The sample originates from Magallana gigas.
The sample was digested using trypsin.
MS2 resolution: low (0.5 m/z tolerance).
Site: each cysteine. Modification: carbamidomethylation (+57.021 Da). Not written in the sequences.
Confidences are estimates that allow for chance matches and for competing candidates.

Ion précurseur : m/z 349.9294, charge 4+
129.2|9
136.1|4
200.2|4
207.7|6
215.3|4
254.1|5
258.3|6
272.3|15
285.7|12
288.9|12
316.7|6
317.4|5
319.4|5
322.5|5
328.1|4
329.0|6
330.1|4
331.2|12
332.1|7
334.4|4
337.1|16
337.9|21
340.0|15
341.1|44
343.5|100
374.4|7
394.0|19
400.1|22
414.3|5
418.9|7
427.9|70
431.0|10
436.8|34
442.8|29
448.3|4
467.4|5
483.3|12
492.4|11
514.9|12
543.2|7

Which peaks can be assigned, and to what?
319.4 = y3 +ATK | 448.3 = y4 +E | 288.9 = y5++ +K | 427.9 = y7++ +YD | 285.7 = y7+++ | 492.4 = y8++ +E | 400.1 = y10+++ +VD | 442.8 = y11+++ +K | 200.2 = b2 +AK | 414.3 = b4 +VD | 543.2 = b5 +E | 272.3 = b5++ | 129.2 = y1-H2O | 483.3 = y8-H2O++ | 136.1 = imm(Y)

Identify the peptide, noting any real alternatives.
AKVDEYDKEATK, probability 0.95

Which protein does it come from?
Mitochondrial proton/calcium exchanger protein (A0A8W8IU57), residues 518 to 529 (shared; other genes: 4).

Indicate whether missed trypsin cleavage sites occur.
Total missed: 2 (after K2 and K8).

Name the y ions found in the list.
y3, y4, y5, y7, y8, y10 and y11.

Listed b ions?
b2, b4 and b5.